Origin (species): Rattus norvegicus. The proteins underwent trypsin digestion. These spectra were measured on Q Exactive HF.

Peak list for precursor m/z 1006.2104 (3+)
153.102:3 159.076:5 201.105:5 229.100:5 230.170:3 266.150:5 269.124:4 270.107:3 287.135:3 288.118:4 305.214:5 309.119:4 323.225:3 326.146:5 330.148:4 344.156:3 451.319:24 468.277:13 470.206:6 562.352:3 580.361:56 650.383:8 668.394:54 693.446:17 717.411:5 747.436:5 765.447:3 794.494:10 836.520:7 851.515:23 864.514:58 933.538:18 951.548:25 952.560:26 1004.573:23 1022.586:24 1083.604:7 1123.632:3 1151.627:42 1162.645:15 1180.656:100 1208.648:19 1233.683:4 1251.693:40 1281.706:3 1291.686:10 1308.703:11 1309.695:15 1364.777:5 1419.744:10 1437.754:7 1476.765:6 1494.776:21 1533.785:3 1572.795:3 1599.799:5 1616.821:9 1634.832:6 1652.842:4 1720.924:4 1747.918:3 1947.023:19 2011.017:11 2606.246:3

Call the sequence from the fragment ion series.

At charge 3+, a precursor m/z of 1006.2104 gives a neutral mass of 3015.609 Da.

y series read C-terminus first; origin at water plus a proton (19.018):
y1 451.319: +432.301 = K(+304.21)
y2 580.361: +129.042 = E
y3 693.446: +113.085 = L/I
y4 794.494: +101.048 = T
y5 851.515: +57.021 = G
y6 952.560: +101.045 = T
y7 1083.604: +131.044 = M
y8 1180.656: +97.052 = P
y9 1251.693: +71.037 = A
y10 1364.777: +113.084 = L/I
The last y ion falls 1651.84 short of MH+, which corresponds to a gap of unknown composition

Stepping through the b ions from the N-terminus, beginning from a proton (1.007):
b1 468.277: +467.270 = Y with the terminal +304.21
b3 668.394: +200.117 = perhaps L/I + S, or T + V (order unknown)
b4 765.447: +97.053 = P
b5 864.514: +99.067 = V
b6 951.548: +87.034 = S
b7 1022.586: +71.038 = A
b8 1151.627: +129.041 = E
b9 1208.648: +57.021 = G
b10 1309.695: +101.047 = T
b11 1437.754: +128.059 = Q
b12 1494.776: +57.022 = G
b14 1652.842: +158.066 = perhaps A + S, or G + T (order unknown)

Together the steps give [+304.2071]-Y{200.117}PVSAEGTQG{158.066}LAPMTGTLEK[+304.2071], with each open stretch written as its mass. L stands for leucine or isoleucine, which have the same mass.

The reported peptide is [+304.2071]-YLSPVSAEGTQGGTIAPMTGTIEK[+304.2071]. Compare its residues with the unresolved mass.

- LS: calculated 200.116, observed 200.117
- GT: calculated 158.069, observed 158.066
Peptide mass: 3015.608 Da (calculated).

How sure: 0.99
Labelled peaks: 159.08 (int(SA)), 201.11 (int(PM-CO)), 229.10 (int(PM)), 269.12 (int(GTQ-H2O)), 270.11 (int(SAE-H2O)), 287.14 (int(GTQ)), 288.12 (int(SAE)), 305.21 (cleaved tag), 330.15 (int(PMT)), 344.16 (int(GTQG)), 451.32 (y1+), 468.28 (b1+), 562.35 (y2-H2O+), 580.36 (y2+), 650.38 (b3-H2O+), 668.39 (b3+), 693.45 (y3+), 747.44 (b4-H2O+), 765.45 (b4+), 794.49 (y4+), 836.52 (a5+), 851.52 (y5+), 864.51 (b5+), 933.54 (b6-H2O+), 951.55 (b6+), 952.56 (y6+), 1004.57 (b7-H2O+), 1022.59 (b7+), 1083.60 (y7+), 1123.63 (a8+), 1151.63 (b8+), 1162.65 (y8-H2O+), 1180.66 (y8+), 1208.65 (b9+), 1233.68 (y9-H2O+), 1251.69 (y9+), 1281.71 (a10+), 1291.69 (b10-H2O+), 1309.70 (b10+), 1364.78 (y10+), 1419.74 (b11-H2O+), 1437.75 (b11+), 1476.77 (b12-H2O+), 1494.78 (b12+), 1533.79 (b13-H2O+), 1634.83 (b14-H2O+), 1652.84 (b14+), 1747.92 (b15-H2O+)